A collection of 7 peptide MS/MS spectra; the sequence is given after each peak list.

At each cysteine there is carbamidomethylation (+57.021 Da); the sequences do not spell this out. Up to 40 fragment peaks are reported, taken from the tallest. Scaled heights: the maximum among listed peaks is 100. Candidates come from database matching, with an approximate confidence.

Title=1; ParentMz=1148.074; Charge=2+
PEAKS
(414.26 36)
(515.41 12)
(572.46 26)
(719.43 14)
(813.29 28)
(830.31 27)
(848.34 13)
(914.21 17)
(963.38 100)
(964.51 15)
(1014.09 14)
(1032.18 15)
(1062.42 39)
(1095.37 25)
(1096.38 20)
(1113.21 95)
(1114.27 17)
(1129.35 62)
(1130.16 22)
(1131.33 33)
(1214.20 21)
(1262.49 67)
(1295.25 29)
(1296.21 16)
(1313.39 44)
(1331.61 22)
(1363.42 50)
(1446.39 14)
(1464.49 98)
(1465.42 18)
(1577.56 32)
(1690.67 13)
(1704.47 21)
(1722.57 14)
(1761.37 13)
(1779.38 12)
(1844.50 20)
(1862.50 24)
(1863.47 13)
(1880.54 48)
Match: ANSESDLLTTVTVDEFGTPGLK isolated at M+1, 0.99
Chemical formula: C99H160N24O38 | Explained intensity: 67% | Source protein: Mitochondrial outer membrane protein porin 3 (VDAC3, Q7F4F8) | Precursor neutral mass: 2294.133 Da (M+1 peak) | Order not shown by the fragments: A1-D6, P19-K22
Fragment matches: 414.26 = y4; 515.41 = y5; 572.46 = y6; 719.43 = y7; 813.29 = b8-NH3; 830.31 = b8; 848.34 = y8; 914.21 = b9-NH3; 963.38 = y9; 964.51 = y9 iso1; 1032.18 = b10; 1062.42 = y10; 1131.33 = b11; 1262.49 = y12; 1313.39 = b13-H2O; 1331.61 = b13; 1363.42 = y13; 1446.39 = b14; 1464.49 = y14; 1465.42 = y14 iso1; 1577.56 = y15; 1690.67 = y16; 1704.47 = b16-H2O; 1722.57 = b16; 1880.54 = b18

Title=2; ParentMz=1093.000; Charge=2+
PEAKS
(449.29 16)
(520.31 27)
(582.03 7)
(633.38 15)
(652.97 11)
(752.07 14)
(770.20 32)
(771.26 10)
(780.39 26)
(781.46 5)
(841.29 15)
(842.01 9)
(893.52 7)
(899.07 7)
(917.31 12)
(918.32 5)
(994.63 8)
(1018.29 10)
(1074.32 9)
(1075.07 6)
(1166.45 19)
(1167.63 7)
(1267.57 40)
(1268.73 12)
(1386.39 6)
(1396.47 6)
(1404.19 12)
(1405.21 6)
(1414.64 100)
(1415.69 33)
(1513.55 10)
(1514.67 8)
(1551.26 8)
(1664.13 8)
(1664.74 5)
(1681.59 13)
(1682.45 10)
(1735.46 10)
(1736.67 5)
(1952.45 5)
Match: EEEDPAVFTGDTLFIAGCGR isolated at M+1, 0.99
Chemical formula: C94H142N24O34S | Explained intensity: 86% | Source protein: hydroxyacylglutathione hydrolase (Os03g0332400, B9F8A3) | Precursor neutral mass: 2183.985 Da (M+1 peak) | Order not shown by the fragments: E1-D4, P5-A6, G10-D11, G17-R20
Fragment matches: 449.29 = y4; 520.31 = y5; 582.03 = b5-H2O; 633.38 = y6; 652.97 = b6-H2O; 752.07 = b7-H2O; 770.20 = b7; 771.26 = b7 iso1; 780.39 = y7; 781.46 = y7 iso1; 841.29 = y16 2+; 893.52 = y8; 917.31 = b8; 918.32 = b8 iso1; 994.63 = y9; 1018.29 = b9; 1166.45 = y11; 1167.63 = y11 iso1; 1267.57 = y12; 1268.73 = y12 iso1; 1386.39 = b13-H2O; 1396.47 = y13-H2O; 1414.64 = y13; 1415.69 = y13 iso1; 1513.55 = y14; 1514.67 = y14 iso1; 1681.59 = y16; 1682.45 = y16 iso1; 1735.46 = b16

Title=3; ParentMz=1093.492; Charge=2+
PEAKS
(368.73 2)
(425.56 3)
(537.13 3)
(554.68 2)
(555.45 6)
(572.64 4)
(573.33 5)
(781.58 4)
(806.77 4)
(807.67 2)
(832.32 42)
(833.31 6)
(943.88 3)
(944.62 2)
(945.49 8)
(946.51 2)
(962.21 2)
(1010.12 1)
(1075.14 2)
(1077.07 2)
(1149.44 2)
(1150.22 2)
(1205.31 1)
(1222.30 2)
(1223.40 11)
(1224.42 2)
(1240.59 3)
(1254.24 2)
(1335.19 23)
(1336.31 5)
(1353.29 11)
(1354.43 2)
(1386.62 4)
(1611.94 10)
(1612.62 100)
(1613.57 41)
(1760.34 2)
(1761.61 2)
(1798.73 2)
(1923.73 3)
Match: EAGESVPEYDYLPYFYSR isolated at M+1, 0.99
Chemical formula: C102H137N21O33 | Explained intensity: 61% | Precursor neutral mass: 2184.969 Da (M+1 peak) | Order not shown by the fragments: E1-V6, P7-E8, D10-Y11, P13-Y16, S17-R18
Fragment matches: 573.33 = b6; 806.77 = y12 2+; 832.32 = y6; 833.31 = y6 iso1; 945.49 = y7; 946.51 = y7 iso1; 1222.30 = b11-H2O; 1223.40 = y9; 1224.42 = y9 iso1; 1240.59 = b11; 1353.29 = b12; 1354.43 = b12 iso1; 1386.62 = y10; 1612.62 = y12; 1923.73 = b16

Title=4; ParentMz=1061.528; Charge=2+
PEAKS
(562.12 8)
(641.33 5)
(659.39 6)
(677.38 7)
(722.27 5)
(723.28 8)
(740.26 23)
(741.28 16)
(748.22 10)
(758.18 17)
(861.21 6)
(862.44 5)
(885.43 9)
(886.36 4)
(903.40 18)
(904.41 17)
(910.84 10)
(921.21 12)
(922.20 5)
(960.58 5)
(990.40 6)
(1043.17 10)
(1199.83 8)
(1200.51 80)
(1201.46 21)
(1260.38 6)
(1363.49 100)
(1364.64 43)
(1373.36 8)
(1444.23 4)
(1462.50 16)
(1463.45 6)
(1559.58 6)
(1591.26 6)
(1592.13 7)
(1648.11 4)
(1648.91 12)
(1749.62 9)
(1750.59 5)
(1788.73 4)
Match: NSVATGEVYPLELADTGAWK isolated at M+1, 0.99
Chemical formula: C95H145N23O32 | Explained intensity: 80% | Precursor neutral mass: 2121.041 Da (M+1 peak) | Order not shown by the fragments: N1-S2, G6-E7, P10-L11, T16-A18, W19-K20
Fragment matches: 562.12 = y5; 641.33 = b7-H2O; 677.38 = y6; 740.26 = b8-H2O; 748.22 = y7; 758.18 = b8; 861.21 = y8; 903.40 = b9-H2O; 910.84 = y17 2+; 921.21 = b9; 922.20 = b9 iso1; 960.58 = y18 2+; 990.40 = y9; 1200.51 = y11; 1201.46 = y11 iso1; 1260.38 = b12; 1363.49 = y12; 1364.64 = y12 iso1; 1373.36 = b13; 1462.50 = y13; 1463.45 = y13 iso1; 1559.58 = b15; 1648.91 = y15; 1749.62 = y16; 1750.59 = y16 iso1; 1788.73 = b18

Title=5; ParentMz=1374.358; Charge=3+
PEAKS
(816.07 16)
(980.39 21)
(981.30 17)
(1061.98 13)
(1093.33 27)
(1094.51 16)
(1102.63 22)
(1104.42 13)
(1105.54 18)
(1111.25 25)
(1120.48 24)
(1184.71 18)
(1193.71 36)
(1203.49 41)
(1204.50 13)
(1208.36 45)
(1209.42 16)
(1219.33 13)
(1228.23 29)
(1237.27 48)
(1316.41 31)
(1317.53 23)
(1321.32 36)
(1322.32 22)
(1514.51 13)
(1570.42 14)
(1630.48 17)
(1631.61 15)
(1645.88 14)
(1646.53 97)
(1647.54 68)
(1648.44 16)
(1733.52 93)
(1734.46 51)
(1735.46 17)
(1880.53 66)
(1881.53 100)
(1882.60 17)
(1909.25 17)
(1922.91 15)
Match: LGIRPFSYGLVITNVYDSGSVFSPEVLDLTEDDLMEK isolated at M+2, 0.90
Chemical formula: C186H288N42O61S | Explained intensity: 74% | Precursor neutral mass: 4120.052 Da (M+2 peak) | Order not shown by the fragments: L1-L10, T13-V15, Y16-V21, P24-V26, T30-M35, E36-K37
Fragment matches: 816.07 = b15 2+; 980.39 = y8; 1093.33 = y9; 1094.51 = y9 iso1; 1104.42 = b10; 1120.48 = b21 2+; 1193.71 = b22 2+; 1203.49 = b11; 1204.50 = b11 iso1; 1208.36 = y10; 1209.42 = y10 iso1; 1237.27 = b23 2+; 1316.41 = b12; 1317.53 = b12 iso1; 1321.32 = y11; 1322.32 = y11 iso1; 1514.51 = b14-NH3; 1570.42 = b29 2+; 1630.48 = b15; 1631.61 = b15 iso1; 1646.53 = y14; 1647.54 = y14 iso1; 1733.52 = y15; 1734.46 = y15 iso1; 1880.53 = y16; 1909.25 = y34-H2O 2+; 1922.91 = b35 2+

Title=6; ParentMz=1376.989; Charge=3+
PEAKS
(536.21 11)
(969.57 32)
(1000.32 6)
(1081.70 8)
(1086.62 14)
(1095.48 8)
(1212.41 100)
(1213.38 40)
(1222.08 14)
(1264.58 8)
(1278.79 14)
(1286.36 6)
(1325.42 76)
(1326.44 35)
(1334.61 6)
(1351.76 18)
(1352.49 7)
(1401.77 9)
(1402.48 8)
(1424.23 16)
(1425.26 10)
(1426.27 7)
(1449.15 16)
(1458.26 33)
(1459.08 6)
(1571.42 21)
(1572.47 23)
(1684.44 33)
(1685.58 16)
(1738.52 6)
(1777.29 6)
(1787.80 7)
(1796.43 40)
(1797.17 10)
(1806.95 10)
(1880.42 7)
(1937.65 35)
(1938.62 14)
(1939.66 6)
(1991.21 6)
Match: YFGFGCEIDEETSNKLEGLPGVLFVLPDSYVDPEYK isolated at M+2, 0.90
Chemical formula: C190H276N40O61S | Explained intensity: 89% | Precursor neutral mass: 4127.945 Da (M+2 peak) | Order not shown by the fragments: Y1-G3, G5-K15, L16-L19, P20-V22, P27-D28, S29-V31, P33-Y35
Fragment matches: 536.21 = y4; 969.57 = y17 2+; 1000.32 = y8; 1086.62 = b19-H2O 2+ or b19-NH3 2+; 1095.48 = b19 2+; 1212.41 = y10; 1213.38 = y10 iso1; 1222.08 = b22 2+; 1278.79 = b23 2+; 1325.42 = y11; 1326.44 = y11 iso1; 1351.76 = b24 2+; 1401.77 = b25 2+; 1424.23 = y12; 1425.26 = y12 iso1; 1449.15 = b26-H2O 2+; 1458.26 = b26 2+; 1571.42 = y13; 1572.47 = y13 iso1; 1684.44 = y14; 1685.58 = y14 iso1; 1738.52 = b31 2+; 1777.29 = b15; 1796.43 = b32 2+; 1806.95 = y32 2+; 1880.42 = y33 2+; 1937.65 = y17; 1938.62 = y17 iso1; 1991.21 = b35 2+

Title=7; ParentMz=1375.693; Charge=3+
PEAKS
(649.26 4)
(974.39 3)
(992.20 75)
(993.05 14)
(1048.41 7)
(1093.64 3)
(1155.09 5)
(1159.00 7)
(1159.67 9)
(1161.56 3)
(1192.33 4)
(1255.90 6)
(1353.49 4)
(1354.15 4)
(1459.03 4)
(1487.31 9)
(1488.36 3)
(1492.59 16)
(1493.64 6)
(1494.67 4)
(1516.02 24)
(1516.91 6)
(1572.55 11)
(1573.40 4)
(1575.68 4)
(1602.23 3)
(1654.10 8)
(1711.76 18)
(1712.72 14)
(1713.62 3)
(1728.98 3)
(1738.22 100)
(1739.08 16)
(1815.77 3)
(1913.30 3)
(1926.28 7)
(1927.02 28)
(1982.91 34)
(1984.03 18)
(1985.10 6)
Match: WLSYVPAYIGGPLPVTTPLDPPDRPVAYIPENSCDPR isolated at M+2, 0.85; WLSYVPAYIGGPLPVTTPLDPPDRPVAYIPEN(deam)SCDPR isolated at M+1, 0.05
The 1 Da shift has two readings: isotope or deamidation.
Chemical formula: C190H284N46O55S | Explained intensity: 62% | Source protein: Acetyl-CoA carboxylase 2 (ACC2, B9FK36) | Precursor neutral mass: 4124.057 Da (M+2 peak) | Order not shown by the fragments: W1-V5, P6-A7, P12-L13, P14-V15, P18-D20, P21-I29, P30-R37
Fragment matches, taking the likeliest candidate: 649.26 = b5; 974.39 = y8; 992.20 = y27 3+ or y17 2+; 1093.64 = b9; 1255.90 = y22 2+; 1354.15 = y24 2+; 1459.03 = y26 2+; 1487.31 = y27 2+; 1516.02 = y28 2+; 1572.55 = y29 2+; 1575.68 = b29 2+; 1654.10 = y30 2+; 1728.98 = y32-H2O 2+; 1738.22 = y32 2+; 1815.77 = b17; 1982.91 = y17; 1984.03 = y17 iso1

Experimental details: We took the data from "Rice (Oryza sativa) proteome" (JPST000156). The sample material stems from Oryza sativa. Cleavage enzyme: trypsin. Note that the instrument was LTQ Orbitrap. The fragment scans are low resolution (about ±0.5 m/z).